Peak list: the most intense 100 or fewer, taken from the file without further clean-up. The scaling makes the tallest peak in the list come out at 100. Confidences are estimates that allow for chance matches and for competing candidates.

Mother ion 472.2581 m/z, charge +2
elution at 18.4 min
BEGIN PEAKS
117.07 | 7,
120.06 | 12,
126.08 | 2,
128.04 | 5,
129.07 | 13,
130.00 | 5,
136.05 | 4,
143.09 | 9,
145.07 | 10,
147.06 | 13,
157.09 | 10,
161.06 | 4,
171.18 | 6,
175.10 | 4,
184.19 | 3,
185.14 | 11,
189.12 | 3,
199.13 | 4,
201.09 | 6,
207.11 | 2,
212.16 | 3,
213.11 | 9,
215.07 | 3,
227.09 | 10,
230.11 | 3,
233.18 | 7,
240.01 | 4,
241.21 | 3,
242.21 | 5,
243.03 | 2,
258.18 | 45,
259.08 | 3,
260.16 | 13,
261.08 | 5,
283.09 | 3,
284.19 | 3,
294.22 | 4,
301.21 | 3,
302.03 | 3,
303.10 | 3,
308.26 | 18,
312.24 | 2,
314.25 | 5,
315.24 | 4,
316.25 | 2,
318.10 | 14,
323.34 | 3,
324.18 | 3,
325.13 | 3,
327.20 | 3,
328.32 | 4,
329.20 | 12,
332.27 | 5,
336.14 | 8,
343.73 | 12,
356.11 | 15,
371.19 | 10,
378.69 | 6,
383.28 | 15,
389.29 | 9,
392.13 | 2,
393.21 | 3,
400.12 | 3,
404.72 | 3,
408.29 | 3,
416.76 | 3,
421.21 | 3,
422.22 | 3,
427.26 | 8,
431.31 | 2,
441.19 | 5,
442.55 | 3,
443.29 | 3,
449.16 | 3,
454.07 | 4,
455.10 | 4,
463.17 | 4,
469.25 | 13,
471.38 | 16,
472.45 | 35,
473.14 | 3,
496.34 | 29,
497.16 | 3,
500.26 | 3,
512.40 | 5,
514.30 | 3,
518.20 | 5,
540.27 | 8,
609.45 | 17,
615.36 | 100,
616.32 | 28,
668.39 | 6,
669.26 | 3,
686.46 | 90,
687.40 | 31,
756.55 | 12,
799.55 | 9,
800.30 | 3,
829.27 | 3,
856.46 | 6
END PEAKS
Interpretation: SGIAPEELK
ID confidence: 0.99
Chemical formula: C41H70N10O15; Precursor error: -0.6 ppm; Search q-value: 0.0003; Protein: Pyridoxal phosphate homeostasis protein (Ccel_0415, B8I5Y2); Location: 139-147; Taxon: Ruminiclostridium cellulolyticum
Matched peaks: 117.07 a2; 129.07 y1-H2O; 145.07 b2; 147.06 y1; 230.11 a3; 242.21 y2-H2O; 258.18 b3; 260.16 y2; 308.26 y5^2+; 329.20 b4; 343.73 y6^2+; 371.19 y3-H2O; 389.29 y3; 408.29 b5-H2O; 500.26 y4-H2O; 518.20 y4; 615.36 y5; 616.32 y5 M+1; 668.39 y6-H2O; 669.26 y6-H2O M+1; 686.46 y6; 687.40 y6 M+1; 799.55 y7; 856.46 y8

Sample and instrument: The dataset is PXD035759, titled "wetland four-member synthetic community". The proteins had been digested by trypsin. Instrument: LTQ Orbitrap Elite, HCD. Expect fragment mass errors of up to 0.5 m/z.